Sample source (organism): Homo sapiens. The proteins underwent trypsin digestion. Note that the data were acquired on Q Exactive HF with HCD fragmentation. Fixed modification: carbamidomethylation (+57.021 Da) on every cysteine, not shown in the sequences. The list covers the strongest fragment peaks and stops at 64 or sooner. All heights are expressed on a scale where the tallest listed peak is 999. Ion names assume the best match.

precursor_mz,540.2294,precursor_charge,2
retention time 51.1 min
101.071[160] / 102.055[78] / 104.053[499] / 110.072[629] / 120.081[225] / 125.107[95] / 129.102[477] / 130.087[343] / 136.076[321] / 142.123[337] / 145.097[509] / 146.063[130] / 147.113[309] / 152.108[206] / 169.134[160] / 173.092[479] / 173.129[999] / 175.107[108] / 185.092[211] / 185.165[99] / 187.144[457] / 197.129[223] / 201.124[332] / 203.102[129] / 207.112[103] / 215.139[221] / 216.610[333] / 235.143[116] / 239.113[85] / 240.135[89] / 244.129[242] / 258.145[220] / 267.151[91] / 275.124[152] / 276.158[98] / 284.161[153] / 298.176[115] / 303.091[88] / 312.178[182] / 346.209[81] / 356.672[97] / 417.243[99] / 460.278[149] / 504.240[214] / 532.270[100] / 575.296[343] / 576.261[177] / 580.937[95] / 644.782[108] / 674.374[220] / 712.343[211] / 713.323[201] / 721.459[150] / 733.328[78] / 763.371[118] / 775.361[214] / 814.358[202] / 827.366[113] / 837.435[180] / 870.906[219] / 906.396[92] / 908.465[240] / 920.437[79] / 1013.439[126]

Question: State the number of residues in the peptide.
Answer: 9 residues long.

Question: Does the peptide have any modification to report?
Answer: Yes, it is modified: acetylation on the N-terminus.

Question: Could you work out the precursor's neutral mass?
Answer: Neutral mass: 1078.444 Da; formula: (m/z − 1.00728) × 2.

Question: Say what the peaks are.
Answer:
  147.113 y1
  346.209 y3
  417.243 y4
  532.270 y5
  775.361 y7
  906.396 y8
  129.102 y1-H2O
  130.087 y1-NH3
  258.145 y2-NH3
  146.063 a1
  101.071 Q immonium
  102.055 E immonium
  104.053 M immonium

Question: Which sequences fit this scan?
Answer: (ac)-MMNEDAAQK (very strong)

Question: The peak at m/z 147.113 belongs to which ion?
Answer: Ion y1 is the peak at m/z 147.113: the last residue (K), charge 1+.

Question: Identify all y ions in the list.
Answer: y1, y3, y4, y5, y7 and y8.

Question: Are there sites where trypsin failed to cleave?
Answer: Count: 0.

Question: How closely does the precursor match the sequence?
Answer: Referenced to the computed m/z of 540.2284, the error is +1.8 ppm.